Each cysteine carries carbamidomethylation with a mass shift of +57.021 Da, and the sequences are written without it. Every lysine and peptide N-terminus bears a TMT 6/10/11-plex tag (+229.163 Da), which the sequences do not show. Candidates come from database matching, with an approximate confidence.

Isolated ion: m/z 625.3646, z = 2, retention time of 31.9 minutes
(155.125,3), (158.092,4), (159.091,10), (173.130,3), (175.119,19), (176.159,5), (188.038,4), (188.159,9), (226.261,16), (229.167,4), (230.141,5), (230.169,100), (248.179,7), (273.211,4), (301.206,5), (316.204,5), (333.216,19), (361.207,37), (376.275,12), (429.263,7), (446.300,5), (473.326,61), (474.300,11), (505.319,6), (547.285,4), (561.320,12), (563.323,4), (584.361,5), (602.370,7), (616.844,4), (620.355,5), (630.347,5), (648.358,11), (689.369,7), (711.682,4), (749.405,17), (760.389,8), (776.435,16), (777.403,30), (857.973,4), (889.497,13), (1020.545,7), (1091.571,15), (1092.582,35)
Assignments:
230.169,cleaved tag
333.216,a1
361.207,b1
376.275,y1
446.300,a2
473.326,y2
474.300,b2
561.320,b3
584.361,y3-H2O
602.370,y3
616.844,precursor-NH3^2
630.347,b4-H2O
648.358,b4
749.405,a5
776.435,y5
777.403,b5
Best candidate: MLSSEPK
Assignment confidence: 99%
Modifications: only the fixed ones; Elemental formula: C49[13C]8H98N10[15N]2O16S; Share of listed intensity explained: 61%; Backbone bonds with an ion: 6 of 6; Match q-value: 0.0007; Organism: Homo sapiens; Residues the ladder does not order: none

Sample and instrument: Origin (species): Homo sapiens. Peptides were generated by digestion with trypsin. Measured on Orbitrap Fusion (HCD).